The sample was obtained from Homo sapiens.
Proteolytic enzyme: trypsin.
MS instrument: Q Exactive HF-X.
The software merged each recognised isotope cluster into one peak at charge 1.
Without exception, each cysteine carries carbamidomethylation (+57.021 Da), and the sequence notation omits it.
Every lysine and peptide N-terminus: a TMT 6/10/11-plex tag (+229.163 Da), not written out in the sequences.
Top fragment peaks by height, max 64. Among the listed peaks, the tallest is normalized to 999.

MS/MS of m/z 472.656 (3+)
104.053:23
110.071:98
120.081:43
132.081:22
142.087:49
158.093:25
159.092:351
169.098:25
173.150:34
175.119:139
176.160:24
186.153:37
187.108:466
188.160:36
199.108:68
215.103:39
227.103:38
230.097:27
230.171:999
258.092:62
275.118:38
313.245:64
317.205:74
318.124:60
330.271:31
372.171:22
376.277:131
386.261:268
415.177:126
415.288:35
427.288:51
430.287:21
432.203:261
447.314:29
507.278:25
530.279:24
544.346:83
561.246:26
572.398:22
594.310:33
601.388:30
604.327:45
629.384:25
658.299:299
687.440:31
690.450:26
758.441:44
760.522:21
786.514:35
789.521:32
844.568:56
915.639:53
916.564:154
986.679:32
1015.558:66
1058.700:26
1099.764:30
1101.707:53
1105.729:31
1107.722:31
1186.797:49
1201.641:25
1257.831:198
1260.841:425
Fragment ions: 376.28: y1 +K | 572.40: y3 +VP | 986.68: y5 +GK | 1099.76: y6 +L | 317.21: b1 +S | 430.29: b2 +L | 844.57: b4 +GK | 230.17: tag ion
Assignment: SLGKVPK
P(correct): 0.80
Alternatives: SLGKPVK, probability 0.10
The fragments do not clearly separate these candidates.
Neutral mass: 1414.946 Da